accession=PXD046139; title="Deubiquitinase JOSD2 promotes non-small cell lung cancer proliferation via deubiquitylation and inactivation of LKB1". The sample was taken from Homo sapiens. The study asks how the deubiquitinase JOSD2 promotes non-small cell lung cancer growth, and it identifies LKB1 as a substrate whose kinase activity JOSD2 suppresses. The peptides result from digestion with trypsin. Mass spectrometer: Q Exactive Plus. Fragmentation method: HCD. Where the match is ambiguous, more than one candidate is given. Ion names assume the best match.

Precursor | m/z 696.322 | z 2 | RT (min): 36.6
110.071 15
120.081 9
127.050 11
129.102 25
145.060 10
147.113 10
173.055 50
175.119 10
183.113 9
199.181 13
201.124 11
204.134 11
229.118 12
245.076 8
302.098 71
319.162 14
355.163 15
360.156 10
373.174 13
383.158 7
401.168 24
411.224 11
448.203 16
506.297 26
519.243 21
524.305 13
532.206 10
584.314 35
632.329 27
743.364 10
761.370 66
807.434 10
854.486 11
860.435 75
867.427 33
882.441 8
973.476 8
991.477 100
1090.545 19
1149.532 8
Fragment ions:
y1 +K 147.113
y2 +G 204.134
y3 +N(deam) 319.162
y4 +E 448.203
y5 +A 519.243
y6 +L 632.329
y7 +E 761.370
y8 +V 860.435
y9 +M 991.477
y10 +V 1090.545
b2 +GD 173.055
b3 +E 302.098
b4 +V 401.168
b5 +M 532.206
y1-H2O 129.102
y7-H2O 743.364
y9-H2O 973.476
b4-H2O 383.158
a2 145.060
a4 373.174
EV-CO internal 201.124
EV internal 229.118
DE internal 245.076
EVM internal 360.156
Potential peptides:
1. GDEVMVELAEN(deam)GK	99%
Modifications: deamidation on N11
Calculated mass: 1390.6286 Da
Precursor neutral mass: 1390.629 Da
Order not fixed by the main ion series: G1-D2